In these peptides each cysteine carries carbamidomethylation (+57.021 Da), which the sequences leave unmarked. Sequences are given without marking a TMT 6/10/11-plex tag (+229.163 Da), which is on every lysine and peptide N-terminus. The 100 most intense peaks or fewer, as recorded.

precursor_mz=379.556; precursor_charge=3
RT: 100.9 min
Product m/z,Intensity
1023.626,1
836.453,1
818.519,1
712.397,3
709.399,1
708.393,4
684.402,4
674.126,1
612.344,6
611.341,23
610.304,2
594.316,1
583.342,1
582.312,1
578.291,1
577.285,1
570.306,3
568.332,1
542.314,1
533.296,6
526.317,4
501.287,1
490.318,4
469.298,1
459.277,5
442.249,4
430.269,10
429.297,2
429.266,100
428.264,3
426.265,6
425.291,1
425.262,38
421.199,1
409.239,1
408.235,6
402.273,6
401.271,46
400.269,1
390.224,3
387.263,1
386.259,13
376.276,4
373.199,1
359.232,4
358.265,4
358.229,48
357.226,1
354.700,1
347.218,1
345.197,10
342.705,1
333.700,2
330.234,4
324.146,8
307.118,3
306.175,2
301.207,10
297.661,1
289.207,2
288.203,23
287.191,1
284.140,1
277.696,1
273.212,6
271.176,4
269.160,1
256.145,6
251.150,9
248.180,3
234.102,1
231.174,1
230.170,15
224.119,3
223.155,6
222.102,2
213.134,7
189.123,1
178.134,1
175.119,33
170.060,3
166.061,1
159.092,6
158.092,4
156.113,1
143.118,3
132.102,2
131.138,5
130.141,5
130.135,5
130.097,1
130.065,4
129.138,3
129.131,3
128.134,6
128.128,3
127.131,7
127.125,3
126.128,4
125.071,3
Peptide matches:
1. AGAPWHLR, firm, 99%
PTMs: only the fixed ones; Molecular formula: C50[13C]4H82N15[15N]O11; Calculated mass: 1135.6454 Da; Backbone bonds with an ion: 7 of 7; Protein's organism: Homo sapiens; Measured neutral mass: 1135.646 Da; Residues whose order the peaks leave open: none
Interpreted peaks: 126.128 reporter, 127.125 reporter, 127.131 reporter, 128.128 reporter, 128.134 reporter, 129.131 reporter, 129.138 reporter, 130.135 reporter, 130.141 reporter, 131.138 reporter, 158.092 y1-NH3, 159.092 imm W, 175.119 y1, 213.134 y3++, 223.155 HL-CO internal, 230.170 cleaved tag, 231.174 cleaved tag isotope, 251.150 HL internal, 256.145 PW-CO internal, 271.176 y2-NH3, 273.212 a1, 284.140 PW internal, 288.203 y2, 289.207 y2 isotope, 297.661 y4-NH3++, 301.207 b1, 306.175 y4++, 324.146 WH internal, 330.234 a2, 354.700 y5++, 358.229 b2, 359.232 b2 isotope, 401.271 a3, 402.273 a3 isotope, 408.235 y3-NH3, 409.239 y3-NH3 isotope, 421.199 PWH internal, 425.262 y3, 426.265 y3 isotope, 429.266 b3, 430.269 b3 isotope, 526.317 b4, 594.316 y4-NH3, 611.341 y4, 612.344 y4 isotope, 684.402 a5, 708.393 y5, 709.399 y5 isotope, 712.397 b5, 836.453 y7

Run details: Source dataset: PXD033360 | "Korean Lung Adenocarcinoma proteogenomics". The sample under study is from Homo sapiens. The sample: material: lung tissue; clinical group: never-smoker lung adenocarcinoma without EGFR or ALK alteration; extract: tryptic peptides, high-pH reversed-phase fraction, global proteome; fraction: 10. Peptides were generated by digestion with trypsin. Fragmentation by HCD; spectra measured on Q Exactive.